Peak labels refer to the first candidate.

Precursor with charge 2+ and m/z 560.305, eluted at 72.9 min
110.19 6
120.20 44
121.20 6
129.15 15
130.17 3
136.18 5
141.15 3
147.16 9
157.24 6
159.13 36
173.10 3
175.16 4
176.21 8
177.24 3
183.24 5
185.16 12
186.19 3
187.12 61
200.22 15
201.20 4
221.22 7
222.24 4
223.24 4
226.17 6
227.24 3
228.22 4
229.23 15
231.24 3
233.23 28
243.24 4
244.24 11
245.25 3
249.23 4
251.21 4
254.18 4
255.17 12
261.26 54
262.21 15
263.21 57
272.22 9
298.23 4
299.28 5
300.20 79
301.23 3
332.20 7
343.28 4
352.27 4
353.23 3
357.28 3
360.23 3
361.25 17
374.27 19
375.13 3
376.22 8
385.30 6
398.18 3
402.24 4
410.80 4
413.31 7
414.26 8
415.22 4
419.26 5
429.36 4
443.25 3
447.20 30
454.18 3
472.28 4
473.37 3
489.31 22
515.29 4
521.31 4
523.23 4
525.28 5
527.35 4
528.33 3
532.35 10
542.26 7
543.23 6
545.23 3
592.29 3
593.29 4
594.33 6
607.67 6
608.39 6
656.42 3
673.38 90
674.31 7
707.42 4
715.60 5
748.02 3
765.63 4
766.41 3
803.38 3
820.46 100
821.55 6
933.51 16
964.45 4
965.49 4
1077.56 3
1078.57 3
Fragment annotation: y1 +K = 147.16; y2 +N = 261.26; y3 +I = 374.27; y4 +D = 489.31; y6 +LA = 673.38; y7 +F = 820.46; y8 +L = 933.51; b2 +DA = 187.12; b3 +L = 300.20; b4 +F = 447.20; y1-H2O = 129.15; y2-NH3 = 244.24; y3-NH3 = 357.28; y4-NH3 = 472.28; y6-NH3 = 656.42; a2 = 159.13; a3 = 272.22; a4 = 419.26; a5 = 532.35; imm F = 120.20; y3 13C = 375.13; y6 13C = 674.31; y7 13C = 821.55
Peptide call: DALFLADINK (99%)
Monoisotopic mass: 1118.5972 Da; Intensity explained: 58%; Bonds covered: 7 of 9; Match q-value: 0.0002; Residues the ladder does not order: D1-A2, L5-A6

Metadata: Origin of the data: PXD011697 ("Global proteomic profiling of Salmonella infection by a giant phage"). Recorded for this sample: organism: Salmonella enterica serovar Typhimurium; material: cells; medium: M9CA medium with glucose. Digested with trypsin. Spectra from Orbitrap Fusion Lumos. Low-resolution MS/MS; allow 0.5 m/z on fragment masses.